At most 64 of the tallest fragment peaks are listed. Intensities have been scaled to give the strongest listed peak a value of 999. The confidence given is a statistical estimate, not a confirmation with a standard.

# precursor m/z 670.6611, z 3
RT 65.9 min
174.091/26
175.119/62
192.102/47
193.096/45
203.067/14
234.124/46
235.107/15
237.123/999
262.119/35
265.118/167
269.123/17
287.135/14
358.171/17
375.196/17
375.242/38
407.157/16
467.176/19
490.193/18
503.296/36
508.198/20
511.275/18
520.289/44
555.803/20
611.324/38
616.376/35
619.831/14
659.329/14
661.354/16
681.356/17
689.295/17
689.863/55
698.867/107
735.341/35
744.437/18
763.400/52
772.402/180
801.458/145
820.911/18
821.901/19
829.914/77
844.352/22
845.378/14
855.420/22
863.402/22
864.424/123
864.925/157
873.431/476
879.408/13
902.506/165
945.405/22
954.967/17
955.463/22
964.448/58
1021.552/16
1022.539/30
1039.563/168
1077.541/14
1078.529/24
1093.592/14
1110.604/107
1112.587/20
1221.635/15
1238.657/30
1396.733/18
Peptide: TYSDFGTQAHTGQLQSIR
Match probability: 99%
Runners-up: nothing close
Modified residues: none
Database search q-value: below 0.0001
Source protein: Beta-crystallin A2 (Cryba2, Q9JJV1)
Taxon: Mus musculus
Neutral mass: 2008.961 Da
Explained peaks: y1+ (175.12), int(SD) (203.07), a2+ (237.12), b2+ (265.12), int(GTQ-H2O) (269.12), int(GTQ) (287.14), int(GTQA) (358.17), int(SDFG) (407.16), b4+ (467.18), y4+ (503.30), y9-H2O++ (511.28), y9++ (520.29), y10++ (555.80), y11-NH3++ (611.32), y5+ (616.38), y11++ (619.83), y12-H2O++ (661.35), b13-NH3++ (689.30), y13-H2O++ (689.86), y13++ (698.87), y6+ (744.44), y14-H2O++ (763.40), y14++ (772.40), y7+ (801.46), y15-H2O++ (820.91), y15++ (829.91), y16-H2O++ (864.42), y16-NH3++ (864.93), y16++ (873.43), y8+ (902.51), y17++ (954.97), y17++ isotope (955.46), y9-H2O+ (1021.55), y9-NH3+ (1022.54), y9+ (1039.56), y10+ (1110.60), y11-NH3+ (1221.64), y11+ (1238.66), y13+ (1396.73)

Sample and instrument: The biological material was derived from Mus musculus. Retinal proteomes of inherited retinal degeneration mouse models were compared with age- and sex-matched wild-type mice to find shared disease pathways and possible drug targets in retinitis pigmentosa. This set holds the rd10 cohort reared in darkness to postnatal day 28, then moved to cyclic light and sampled at postnatal day 38, with 6 rd10 and 6 wild-type retinas analysed by data-dependent acquisition. Sample conditions: material: retina; genotype: Pde6b rd10 homozygous; health: retinitis pigmentosa model; time: postnatal day 38; setting: dark rearing to postnatal day 28, then cyclic light rearing for 9 days; sex: female. enzyme=trypsin. Fragmentation by HCD; spectra measured on Q Exactive.